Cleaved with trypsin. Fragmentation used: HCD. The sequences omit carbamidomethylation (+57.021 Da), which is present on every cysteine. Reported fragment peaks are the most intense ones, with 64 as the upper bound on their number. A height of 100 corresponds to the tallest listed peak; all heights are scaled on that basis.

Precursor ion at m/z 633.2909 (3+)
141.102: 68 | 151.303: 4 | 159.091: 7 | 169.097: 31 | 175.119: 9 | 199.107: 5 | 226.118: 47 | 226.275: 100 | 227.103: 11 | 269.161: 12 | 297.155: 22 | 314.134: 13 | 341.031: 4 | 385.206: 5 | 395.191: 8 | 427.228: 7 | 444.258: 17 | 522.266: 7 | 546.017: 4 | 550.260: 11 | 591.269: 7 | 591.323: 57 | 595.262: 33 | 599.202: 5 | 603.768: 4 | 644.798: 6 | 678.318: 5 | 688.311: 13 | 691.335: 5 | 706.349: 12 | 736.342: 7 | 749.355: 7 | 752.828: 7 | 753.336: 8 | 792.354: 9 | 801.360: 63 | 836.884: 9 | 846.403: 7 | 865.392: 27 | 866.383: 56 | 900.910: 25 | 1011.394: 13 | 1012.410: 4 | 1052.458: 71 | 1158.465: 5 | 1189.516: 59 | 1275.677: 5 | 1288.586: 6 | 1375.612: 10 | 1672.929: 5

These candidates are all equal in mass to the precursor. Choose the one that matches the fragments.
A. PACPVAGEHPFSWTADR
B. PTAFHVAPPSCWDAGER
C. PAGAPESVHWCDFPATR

The answer is C. Matching the b and y ions to the spectrum gives 4 for A, 3 for B and 21 for C.

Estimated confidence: firm
Ions assigned: 141.10 is a2; 159.09 is imm. W; 169.10 is b2; 175.12 is y1; 199.11 is int(PE-28); 226.12 is b3; 227.10 is int(PE); 269.16 is a4; 297.16 is b4; 314.13 is int(PES); 427.23 is y4-17; 444.26 is y4; 550.26 is int(PESVH); 591.32 is y5; 595.26 is y9^2+; 599.20 is int(HWCD); 644.80 is y10^2+; 688.31 is y11^2+; 691.34 is b8-18; 706.35 is y6; 736.34 is int(PESVHW); 752.83 is y12^2+; 753.34 is y12^2+ iso1; 792.35 is y13-18^2+; 801.36 is y13^2+; 836.88 is y14^2+; 846.40 is b9; 865.39 is y15^2+; 866.38 is y7; 900.91 is y16^2+; 1052.46 is y8; 1189.52 is y9; 1288.59 is y10; 1375.61 is y11